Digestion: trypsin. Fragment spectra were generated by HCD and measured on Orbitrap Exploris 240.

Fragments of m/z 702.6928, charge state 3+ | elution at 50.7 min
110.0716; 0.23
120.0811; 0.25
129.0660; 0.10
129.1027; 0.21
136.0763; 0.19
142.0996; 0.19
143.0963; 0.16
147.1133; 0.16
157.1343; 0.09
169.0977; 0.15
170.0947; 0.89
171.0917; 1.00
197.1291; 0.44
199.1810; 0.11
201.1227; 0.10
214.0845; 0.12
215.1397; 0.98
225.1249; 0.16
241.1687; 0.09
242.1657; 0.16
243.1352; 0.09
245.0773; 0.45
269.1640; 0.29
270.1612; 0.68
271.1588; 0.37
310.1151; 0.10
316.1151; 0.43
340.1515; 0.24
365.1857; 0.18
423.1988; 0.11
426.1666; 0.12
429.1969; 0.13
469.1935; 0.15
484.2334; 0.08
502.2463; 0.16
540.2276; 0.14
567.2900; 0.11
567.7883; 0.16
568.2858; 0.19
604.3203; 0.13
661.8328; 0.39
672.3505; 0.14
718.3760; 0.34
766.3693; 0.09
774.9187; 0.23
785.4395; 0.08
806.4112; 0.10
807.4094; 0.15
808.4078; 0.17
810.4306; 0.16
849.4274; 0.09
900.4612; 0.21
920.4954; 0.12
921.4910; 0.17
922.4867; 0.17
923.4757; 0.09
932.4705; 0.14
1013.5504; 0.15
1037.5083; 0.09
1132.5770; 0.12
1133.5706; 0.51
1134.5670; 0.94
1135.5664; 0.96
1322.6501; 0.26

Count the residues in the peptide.
Peptide length = 19 residues.

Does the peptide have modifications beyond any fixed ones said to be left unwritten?
The answer is yes: deamidation on N8.

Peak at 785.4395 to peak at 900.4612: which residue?
A difference of 115.0217 is observed; it matches aspartate (D), residue mass 115.0269.

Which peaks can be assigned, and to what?
147.1133 -> y1; 365.1857 -> y3; 502.2463 -> y4; 672.3505 -> y6; 785.4395 -> y7; 900.4612 -> y8; 1013.5504 -> y9; 604.3203 -> y11²⁺; 1322.6501 -> y12; 661.8328 -> y12²⁺; 718.3760 -> y13²⁺; 774.9187 -> y14²⁺; 810.4306 -> y15²⁺; 932.4705 -> y17²⁺; 243.1352 -> b2; 129.1027 -> y1-H2O; 484.2334 -> y4-H2O; 1133.5706 -> y10-NH3; 567.2900 -> y10-NH3²⁺; 923.4757 -> y17-H2O²⁺; 225.1249 -> b2-H2O; 340.1515 -> b3-H2O; 469.1935 -> b4-H2O; 540.2276 -> b5-H2O; 215.1397 -> a2; 310.1151 -> internal N(+0.98)GH; 316.1151 -> internal DEA; 423.1988 -> internal IN(+0.98)GH; 429.1969 -> internal IDEA; 110.0716 -> Imm-H

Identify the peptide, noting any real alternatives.
1) EIDEALIN(+0.98)GHIDIAVHSMK - 99%

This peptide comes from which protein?
Porphobilinogen deaminase, chloroplastic (HEMC, Q43316), residues 138 to 156; it is shared, with other genes numbering 1.

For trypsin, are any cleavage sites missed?
None.